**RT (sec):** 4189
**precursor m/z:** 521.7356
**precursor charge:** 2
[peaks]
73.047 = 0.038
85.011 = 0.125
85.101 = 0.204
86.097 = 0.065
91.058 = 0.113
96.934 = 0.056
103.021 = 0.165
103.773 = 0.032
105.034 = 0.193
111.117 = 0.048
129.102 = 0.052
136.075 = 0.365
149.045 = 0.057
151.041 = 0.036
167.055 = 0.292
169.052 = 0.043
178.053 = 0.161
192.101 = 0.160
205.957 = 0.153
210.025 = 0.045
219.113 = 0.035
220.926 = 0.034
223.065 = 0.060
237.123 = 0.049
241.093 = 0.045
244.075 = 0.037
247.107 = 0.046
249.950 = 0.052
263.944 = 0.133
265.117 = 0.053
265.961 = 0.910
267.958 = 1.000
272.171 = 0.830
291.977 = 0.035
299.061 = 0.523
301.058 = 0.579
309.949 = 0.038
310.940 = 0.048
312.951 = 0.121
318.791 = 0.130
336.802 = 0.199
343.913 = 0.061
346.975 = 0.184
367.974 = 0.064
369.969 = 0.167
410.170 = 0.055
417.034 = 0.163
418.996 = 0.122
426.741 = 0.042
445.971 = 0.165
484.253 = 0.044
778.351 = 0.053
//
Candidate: YTYMPDPR
Confidence in the match: 90%
Not ruled out: none
Modifications: none | Bond coverage: 3 of 7 | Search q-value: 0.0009 | Residues the ladder does not order: Y1-T2, Y3-M4, P5-D6, P7-R8
Ions assigned: y2 at 272.171, y4 at 484.253, y6 at 778.351, b2 at 265.117, b2-H2O at 247.107, b3-H2O at 410.170, a2 at 237.123, imm(Y) at 136.075

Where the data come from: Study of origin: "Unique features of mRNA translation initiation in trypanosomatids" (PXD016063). Species listed for the study: Leishmania tarentolae and Trypanosoma cruzi strain CL Brener. Enzyme used for proteolysis: trypsin. MS instrument: Q Exactive.